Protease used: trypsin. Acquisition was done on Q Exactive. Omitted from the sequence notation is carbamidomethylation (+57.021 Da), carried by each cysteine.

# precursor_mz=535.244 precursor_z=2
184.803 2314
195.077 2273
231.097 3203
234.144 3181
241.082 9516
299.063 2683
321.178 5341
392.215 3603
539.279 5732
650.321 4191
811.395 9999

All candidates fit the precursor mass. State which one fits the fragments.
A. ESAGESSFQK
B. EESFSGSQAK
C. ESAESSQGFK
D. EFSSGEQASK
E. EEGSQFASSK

E, which is EEGSQFASSK. Matches (b and y ions) = 0 for A, 1 for B, 0 for C, 1 for D and 5 for E.

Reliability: 0.99
Labelled peaks:
234.144 → y2
321.178 → y3
392.215 → y4
539.279 → y5
811.395 → y8
650.321 → y6-NH3
241.082 → b2-H2O
231.097 → a2